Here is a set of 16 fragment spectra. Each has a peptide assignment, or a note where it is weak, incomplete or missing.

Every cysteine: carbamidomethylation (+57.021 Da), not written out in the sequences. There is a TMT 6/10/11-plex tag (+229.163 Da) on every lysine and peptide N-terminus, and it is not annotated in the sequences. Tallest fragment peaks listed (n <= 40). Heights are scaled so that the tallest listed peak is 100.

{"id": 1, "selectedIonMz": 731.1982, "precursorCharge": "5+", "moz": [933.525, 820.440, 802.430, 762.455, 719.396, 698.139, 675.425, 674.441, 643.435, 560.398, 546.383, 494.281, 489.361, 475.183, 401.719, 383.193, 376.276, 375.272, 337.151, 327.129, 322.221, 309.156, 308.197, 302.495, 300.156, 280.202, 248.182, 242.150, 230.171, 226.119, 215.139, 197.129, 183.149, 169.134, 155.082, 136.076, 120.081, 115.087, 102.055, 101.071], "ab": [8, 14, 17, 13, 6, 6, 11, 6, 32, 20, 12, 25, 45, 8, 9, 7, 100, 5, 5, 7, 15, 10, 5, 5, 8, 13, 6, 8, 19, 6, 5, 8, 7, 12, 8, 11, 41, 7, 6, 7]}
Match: no reliable match

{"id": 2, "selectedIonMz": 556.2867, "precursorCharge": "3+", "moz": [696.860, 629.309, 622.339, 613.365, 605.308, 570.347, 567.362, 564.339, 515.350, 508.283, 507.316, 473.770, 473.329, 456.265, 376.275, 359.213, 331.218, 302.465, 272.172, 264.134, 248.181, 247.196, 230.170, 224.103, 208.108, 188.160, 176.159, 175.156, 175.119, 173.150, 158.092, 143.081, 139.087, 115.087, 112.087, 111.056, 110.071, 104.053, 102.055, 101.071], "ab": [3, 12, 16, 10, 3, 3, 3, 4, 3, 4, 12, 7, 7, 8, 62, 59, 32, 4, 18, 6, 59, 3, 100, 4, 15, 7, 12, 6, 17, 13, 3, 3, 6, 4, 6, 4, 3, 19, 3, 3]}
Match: not identified

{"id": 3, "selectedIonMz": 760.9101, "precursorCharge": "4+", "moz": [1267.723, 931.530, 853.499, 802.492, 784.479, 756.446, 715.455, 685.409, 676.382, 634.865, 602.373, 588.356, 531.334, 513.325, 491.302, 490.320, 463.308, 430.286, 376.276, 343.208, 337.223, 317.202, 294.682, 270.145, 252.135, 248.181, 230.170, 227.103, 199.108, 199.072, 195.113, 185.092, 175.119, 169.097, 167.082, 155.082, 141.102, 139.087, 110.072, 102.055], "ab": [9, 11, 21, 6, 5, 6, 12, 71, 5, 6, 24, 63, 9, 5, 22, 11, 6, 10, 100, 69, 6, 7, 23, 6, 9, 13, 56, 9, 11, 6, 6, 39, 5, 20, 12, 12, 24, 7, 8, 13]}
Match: no peptide assigned

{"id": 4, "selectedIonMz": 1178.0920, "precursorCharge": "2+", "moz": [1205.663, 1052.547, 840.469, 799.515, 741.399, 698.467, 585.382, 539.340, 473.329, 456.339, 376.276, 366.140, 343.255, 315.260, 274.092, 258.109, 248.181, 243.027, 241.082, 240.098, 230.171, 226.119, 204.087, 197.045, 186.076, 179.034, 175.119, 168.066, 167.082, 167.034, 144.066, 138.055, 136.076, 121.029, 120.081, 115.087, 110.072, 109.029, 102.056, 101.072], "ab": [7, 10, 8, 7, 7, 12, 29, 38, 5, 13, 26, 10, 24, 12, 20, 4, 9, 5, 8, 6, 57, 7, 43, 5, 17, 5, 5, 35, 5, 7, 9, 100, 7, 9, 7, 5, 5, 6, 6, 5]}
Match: LLELTSSYS[Phospho]PDVSDYK [about even, 40%]; or LLELTS[Phospho]SYSPDVSDYK [about even, 40%]; or LLELTSS[Phospho]YSPDVSDYK [less likely, 15%]
The site of the modification is ambiguous.
From protein: Coilin (COIL, P38432) | Location: 481-496
Fragment annotation for the first candidate: 376.276 [y1 +K] | 539.340 [y2 +Y] | 741.399 [y4 +SD] | 840.469 [y5 +V] | 1052.547 [y7 +PD] | 343.255 [b1 +L] | 456.339 [b2 +L] | 585.382 [b3 +E] | 698.467 [b4 +L] | 799.515 [b5 +T] | 1205.663 [b9-H3PO4] | 315.260 [a1] | 102.056 [immonium E] | 136.076 [immonium Y] | 230.171 [intact tag]

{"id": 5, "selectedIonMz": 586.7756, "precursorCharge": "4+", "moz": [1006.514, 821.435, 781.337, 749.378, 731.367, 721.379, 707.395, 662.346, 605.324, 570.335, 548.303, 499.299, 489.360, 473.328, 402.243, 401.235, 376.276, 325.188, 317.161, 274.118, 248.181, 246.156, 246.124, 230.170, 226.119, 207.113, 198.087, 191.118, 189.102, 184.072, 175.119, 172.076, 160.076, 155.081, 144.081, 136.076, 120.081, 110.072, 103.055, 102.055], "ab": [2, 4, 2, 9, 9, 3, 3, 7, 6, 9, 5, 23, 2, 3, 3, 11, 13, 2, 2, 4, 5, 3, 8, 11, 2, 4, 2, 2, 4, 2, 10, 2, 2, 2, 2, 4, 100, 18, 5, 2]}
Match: GNFGGSFAGS[Phospho]FGGAGGHAPGVAR [highly likely, 90%]; or GNFGGS[Phospho]FAGSFGGAGGHAPGVAR [less likely, 10%]
The site of the modification is ambiguous.
Modified residues: phosphorylation on S10 | From protein: Heterogeneous nuclear ribonucleoprotein M (HNRNPM, P52272) | Location: 628-650
Fragment annotation for the first candidate: 175.119 [y1 +R] | 246.156 [y2 +A] | 402.243 [y4 +GV] | 499.299 [y5 +P] | 570.335 [y6 +A] | 707.395 [y7 +H] | 821.435 [y9 +GG] | 1006.514 [y12 +GGA] | 401.235 [b2 +GN] | 548.303 [b3 +F] | 605.324 [b4 +G] | 662.346 [b5 +G] | 749.378 [b6 +S] | 731.367 [b6-H2O] | 721.379 [a6] | 155.081 [int. PG] | 226.119 [int. APG] | 325.188 [int. APGV] | 110.072 [immonium H] | 120.081 [immonium F] | 230.170 [intact tag]

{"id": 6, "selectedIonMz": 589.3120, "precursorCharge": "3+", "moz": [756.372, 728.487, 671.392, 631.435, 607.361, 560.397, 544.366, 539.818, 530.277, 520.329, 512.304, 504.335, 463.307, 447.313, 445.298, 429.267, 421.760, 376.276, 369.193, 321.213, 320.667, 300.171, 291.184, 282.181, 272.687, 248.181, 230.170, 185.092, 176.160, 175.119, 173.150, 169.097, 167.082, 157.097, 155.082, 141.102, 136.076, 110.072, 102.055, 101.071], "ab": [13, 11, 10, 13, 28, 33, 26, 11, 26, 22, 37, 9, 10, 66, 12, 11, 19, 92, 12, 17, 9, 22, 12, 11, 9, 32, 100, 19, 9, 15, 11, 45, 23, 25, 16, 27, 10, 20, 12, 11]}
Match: SSGS[Phospho]PEPSPAIAK [more likely than not, 75%]; or SS[Phospho]GSPEPSPAIAK [less likely, 5%]; or SSGSPEPS[Phospho]PAIAK [less likely, 5%]
The site of the modification is ambiguous.
From protein: DDB1- and CUL4-associated factor 15 (DCAF15, Q66K64) | Location: 307-319
Fragment annotation for the first candidate: 376.276 [y1 +K] | 447.313 [y2 +A] | 560.397 [y3 +I] | 631.435 [y4 +A] | 728.487 [y5 +P] | 512.304 [y8-H2O²⁺] | 530.277 [b4-H3PO4] | 756.372 [b6-H3PO4] | 282.181 [int. PAI] | 102.055 [immonium E] | 230.170 [intact tag]

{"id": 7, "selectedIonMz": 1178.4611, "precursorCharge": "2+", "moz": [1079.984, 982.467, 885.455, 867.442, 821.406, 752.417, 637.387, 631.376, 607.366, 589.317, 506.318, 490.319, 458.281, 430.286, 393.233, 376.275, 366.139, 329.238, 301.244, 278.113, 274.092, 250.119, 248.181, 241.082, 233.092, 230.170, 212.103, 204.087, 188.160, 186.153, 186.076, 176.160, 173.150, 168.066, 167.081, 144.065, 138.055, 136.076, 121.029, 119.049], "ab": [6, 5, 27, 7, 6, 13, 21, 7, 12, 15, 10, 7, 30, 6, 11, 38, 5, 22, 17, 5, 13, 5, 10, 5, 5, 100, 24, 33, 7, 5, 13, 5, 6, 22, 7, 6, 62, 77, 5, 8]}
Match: unassigned

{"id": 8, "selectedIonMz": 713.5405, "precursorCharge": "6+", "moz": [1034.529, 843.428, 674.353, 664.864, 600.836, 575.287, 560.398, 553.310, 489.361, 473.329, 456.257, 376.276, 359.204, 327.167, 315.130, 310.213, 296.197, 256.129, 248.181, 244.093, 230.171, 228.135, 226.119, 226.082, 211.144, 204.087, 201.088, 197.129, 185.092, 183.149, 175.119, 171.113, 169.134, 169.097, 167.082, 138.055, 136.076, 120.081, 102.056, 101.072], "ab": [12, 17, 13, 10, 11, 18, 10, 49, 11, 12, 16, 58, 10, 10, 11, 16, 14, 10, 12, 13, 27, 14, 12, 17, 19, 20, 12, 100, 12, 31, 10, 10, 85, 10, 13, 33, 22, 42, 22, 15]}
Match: none found

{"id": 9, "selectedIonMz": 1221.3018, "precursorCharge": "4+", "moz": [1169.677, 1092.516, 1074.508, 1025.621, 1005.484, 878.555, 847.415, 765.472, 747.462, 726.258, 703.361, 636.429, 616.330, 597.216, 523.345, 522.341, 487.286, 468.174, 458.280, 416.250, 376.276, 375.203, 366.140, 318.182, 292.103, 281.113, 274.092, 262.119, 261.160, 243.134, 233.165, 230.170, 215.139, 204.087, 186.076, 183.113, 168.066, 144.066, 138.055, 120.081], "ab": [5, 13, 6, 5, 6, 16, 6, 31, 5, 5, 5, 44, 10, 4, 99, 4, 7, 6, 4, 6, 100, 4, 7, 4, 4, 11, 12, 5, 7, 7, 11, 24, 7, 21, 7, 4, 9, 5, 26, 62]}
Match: not identified

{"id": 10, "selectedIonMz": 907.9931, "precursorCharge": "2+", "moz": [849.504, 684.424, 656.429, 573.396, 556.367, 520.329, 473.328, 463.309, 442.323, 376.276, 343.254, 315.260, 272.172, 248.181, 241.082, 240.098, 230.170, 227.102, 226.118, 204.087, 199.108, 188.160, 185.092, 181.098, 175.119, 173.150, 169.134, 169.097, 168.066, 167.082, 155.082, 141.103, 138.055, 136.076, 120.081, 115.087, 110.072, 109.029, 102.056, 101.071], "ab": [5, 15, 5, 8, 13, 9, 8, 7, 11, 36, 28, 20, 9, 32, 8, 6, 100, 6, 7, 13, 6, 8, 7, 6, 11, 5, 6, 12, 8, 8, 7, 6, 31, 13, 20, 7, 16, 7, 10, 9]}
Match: IVNQPSS[Phospho]LFGSK [more likely than not, 75%]; or IVNQPS[Phospho]SLFGSK [less likely, 20%]
The site of the modification is ambiguous.
From protein: E3 ubiquitin-protein ligase HUWE1 (HUWE1, Q7Z6Z7) | Location: 2256-2267
Fragment annotation for the first candidate: 376.276 [y1 +K] | 463.309 [y2 +S] | 520.329 [y3 +G] | 343.254 [b1 +I] | 442.323 [b2 +V] | 556.367 [b3 +N] | 684.424 [b4 +Q] | 849.504 [y6-H3PO4] | 315.260 [a1] | 656.429 [a4] | 101.071 [immonium Q] | 120.081 [immonium F] | 230.170 [intact tag]

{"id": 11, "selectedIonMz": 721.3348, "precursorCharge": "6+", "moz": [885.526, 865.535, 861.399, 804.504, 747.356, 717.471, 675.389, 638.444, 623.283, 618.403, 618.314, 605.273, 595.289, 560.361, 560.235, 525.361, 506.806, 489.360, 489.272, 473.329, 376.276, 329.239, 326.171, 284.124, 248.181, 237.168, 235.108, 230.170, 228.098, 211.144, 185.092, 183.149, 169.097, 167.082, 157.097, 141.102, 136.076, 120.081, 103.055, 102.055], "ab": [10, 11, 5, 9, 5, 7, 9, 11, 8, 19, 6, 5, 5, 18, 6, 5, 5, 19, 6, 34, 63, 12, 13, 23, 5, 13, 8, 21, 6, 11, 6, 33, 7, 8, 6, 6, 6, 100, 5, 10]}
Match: no confident match

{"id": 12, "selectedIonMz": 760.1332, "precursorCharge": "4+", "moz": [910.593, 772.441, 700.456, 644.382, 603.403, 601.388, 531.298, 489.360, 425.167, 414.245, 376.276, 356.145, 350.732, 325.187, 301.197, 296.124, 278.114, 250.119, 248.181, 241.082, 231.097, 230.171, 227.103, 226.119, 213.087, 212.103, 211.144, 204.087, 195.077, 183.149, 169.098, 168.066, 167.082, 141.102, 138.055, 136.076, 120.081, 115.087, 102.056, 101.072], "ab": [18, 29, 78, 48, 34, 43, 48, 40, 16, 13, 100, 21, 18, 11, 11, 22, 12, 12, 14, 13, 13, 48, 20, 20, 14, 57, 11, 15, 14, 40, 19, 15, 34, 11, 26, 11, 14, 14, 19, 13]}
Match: unidentified

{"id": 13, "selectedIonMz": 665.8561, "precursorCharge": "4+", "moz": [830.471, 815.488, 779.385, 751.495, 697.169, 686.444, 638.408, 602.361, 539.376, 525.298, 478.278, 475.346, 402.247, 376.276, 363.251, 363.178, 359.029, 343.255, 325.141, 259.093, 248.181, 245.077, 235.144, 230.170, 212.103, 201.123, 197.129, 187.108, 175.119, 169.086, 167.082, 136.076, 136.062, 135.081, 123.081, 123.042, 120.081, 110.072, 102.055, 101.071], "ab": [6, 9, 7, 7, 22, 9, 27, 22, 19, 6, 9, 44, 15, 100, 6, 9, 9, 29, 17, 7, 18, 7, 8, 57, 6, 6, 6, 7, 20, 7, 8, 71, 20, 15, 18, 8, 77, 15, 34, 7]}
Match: no reliable match

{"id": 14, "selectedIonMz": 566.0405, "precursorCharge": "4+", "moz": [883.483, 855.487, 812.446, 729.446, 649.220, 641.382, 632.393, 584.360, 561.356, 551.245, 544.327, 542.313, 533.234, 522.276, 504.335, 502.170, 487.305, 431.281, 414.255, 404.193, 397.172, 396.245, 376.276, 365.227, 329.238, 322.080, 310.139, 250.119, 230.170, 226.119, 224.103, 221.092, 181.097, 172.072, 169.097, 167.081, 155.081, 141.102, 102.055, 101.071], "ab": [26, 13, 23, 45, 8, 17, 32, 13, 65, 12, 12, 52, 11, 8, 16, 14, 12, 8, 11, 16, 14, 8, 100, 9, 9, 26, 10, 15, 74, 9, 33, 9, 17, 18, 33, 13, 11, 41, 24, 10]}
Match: no reliable match

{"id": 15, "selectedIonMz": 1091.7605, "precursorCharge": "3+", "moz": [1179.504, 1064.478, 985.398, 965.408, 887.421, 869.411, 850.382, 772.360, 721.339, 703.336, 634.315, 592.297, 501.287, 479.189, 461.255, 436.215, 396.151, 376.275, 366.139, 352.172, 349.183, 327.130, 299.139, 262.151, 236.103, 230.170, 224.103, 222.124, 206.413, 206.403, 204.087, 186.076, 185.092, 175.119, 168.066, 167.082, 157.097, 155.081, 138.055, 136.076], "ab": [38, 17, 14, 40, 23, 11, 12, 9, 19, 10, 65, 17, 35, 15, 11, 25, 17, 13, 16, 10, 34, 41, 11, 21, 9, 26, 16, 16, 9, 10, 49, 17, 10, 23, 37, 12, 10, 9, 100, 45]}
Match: unassigned

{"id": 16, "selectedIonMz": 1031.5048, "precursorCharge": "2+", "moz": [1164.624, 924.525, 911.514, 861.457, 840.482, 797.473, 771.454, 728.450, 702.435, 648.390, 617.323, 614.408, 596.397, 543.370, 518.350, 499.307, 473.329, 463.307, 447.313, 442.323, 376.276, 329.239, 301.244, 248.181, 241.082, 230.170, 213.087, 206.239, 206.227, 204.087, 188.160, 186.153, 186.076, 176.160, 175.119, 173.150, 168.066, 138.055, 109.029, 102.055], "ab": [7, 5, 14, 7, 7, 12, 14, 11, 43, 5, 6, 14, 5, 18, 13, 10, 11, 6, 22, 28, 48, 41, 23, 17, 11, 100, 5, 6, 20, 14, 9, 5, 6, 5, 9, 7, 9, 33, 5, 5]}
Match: VLTANS[Phospho]NPSS[Phospho]PSAAK [more likely than not, 65%]; or VLTANSNPS[Phospho]S[Phospho]PSAAK [less likely, 30%]
The site of the modification is ambiguous.
From protein: MRG/MORF4L-binding protein (MRGBP, Q9NV56) | Location: 186-200
Fragment annotation for the first candidate: 376.276 [y1 +K] | 447.313 [y2 +A] | 518.350 [y3 +A] | 702.435 [y5 +PS] | 329.239 [b1 +V] | 442.323 [b2 +L] | 543.370 [b3 +T] | 614.408 [b4 +A] | 728.450 [b5 +N] | 771.454 [y6-H3PO4] | 596.397 [b4-H2O] | 797.473 [b6-H3PO4] | 911.514 [b7-H3PO4] | 301.244 [a1] | 230.170 [intact tag]

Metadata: The biological source of the sample is Homo sapiens. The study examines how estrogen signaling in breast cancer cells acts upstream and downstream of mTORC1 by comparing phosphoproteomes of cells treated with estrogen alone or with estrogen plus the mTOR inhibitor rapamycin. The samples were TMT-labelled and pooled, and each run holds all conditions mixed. Instrument | Q Exactive.